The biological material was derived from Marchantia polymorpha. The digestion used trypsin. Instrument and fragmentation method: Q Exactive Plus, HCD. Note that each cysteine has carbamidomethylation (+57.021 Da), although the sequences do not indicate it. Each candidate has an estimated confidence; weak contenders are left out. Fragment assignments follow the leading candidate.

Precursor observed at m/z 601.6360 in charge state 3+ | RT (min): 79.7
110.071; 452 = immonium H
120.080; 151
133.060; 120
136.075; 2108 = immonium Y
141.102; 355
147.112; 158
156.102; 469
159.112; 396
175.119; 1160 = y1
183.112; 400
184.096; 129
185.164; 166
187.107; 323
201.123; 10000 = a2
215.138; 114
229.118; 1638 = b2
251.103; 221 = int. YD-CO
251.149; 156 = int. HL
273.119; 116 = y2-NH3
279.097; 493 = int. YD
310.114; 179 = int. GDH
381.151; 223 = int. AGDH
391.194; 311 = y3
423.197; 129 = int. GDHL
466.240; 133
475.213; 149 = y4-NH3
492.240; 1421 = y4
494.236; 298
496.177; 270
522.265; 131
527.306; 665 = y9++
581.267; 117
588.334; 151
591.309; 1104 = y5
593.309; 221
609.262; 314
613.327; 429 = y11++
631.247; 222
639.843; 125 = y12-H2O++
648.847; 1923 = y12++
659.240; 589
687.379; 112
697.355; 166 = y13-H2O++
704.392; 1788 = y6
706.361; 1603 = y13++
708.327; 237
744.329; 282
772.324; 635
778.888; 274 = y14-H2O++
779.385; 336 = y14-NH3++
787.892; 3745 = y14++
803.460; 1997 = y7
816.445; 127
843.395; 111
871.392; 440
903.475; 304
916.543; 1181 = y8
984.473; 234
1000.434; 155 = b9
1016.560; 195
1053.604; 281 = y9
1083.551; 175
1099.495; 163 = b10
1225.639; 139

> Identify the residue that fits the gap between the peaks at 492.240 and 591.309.
The interval measures 99.069 and matches valine (V), residue mass 99.068.

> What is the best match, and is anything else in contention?
DIYDAGDHLVLVTTDR
Reliability: near certain
Other contenders: none found
Probable second peptide in the scan: SVLSDIGADVVK, charge 2, m/z 601.84; its peaks: y1 at 147.112, b2 at 187.107, y6 at 588.334, y8 at 816.445, y9 at 903.475, y10 at 1016.560